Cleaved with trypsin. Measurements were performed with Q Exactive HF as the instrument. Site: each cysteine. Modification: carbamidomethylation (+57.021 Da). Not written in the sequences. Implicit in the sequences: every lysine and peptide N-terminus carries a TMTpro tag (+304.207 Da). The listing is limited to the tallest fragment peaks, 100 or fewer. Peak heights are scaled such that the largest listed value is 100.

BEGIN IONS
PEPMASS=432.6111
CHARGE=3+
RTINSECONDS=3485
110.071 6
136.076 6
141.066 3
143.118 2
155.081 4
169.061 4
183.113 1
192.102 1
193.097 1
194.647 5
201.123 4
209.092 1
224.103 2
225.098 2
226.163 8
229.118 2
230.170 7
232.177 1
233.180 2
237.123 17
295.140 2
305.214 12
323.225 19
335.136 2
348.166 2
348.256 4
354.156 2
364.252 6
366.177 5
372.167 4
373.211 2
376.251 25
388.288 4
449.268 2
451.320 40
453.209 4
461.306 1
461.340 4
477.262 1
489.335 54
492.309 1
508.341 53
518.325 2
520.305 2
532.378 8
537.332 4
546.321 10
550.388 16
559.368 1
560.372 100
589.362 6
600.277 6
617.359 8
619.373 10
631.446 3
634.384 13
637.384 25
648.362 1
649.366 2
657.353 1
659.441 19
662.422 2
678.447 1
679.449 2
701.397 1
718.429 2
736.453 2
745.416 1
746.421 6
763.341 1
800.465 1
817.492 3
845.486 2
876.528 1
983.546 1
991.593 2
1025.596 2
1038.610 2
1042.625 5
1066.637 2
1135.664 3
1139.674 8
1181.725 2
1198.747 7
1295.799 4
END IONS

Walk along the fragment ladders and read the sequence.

The neutral mass is 1294.811 Da for the 3+ precursor at m/z 432.6111.

y-ion ladder, read starting at the C-terminus, from H2O plus a proton (19.018):
y1 451.320: +432.302 = K(+304.21)
y2 508.341: +57.021 = G
y3 637.384: +129.043 = E
y4 736.453: +99.069 = V
MH+ minus the last y ion: 559.37 = a gap, perhaps R + V, after taking off the terminal +304.21

b series, reading in from the N-terminus, initial value a proton (1.007):
b1 376.251: +375.244 = A with the terminal +304.21
b2 489.335: +113.084 = L/I
b3 560.372: +71.037 = A
b4 659.441: +99.069 = V
(MH+ - H2O) less the final b ion: 618.37 = a gap, perhaps K(+304.21) + W

The match is ALAVEGK (calculated mass 1294.811 Da). Note that the steps do not separate L from I.

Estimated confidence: 0.99
Assignments: 451.320 -> y1, 226.163 -> y1 2+, 508.341 -> y2, 637.384 -> y3, 736.453 -> y4, 376.251 -> b1, 489.335 -> b2, 560.372 -> b3, 659.441 -> b4, 619.373 -> y3-H2O, 348.256 -> a1, 461.340 -> a2, 532.378 -> a3, 631.446 -> a4, 201.123 -> int. VE-CO, 229.118 -> int. VE, 305.214 -> intact tag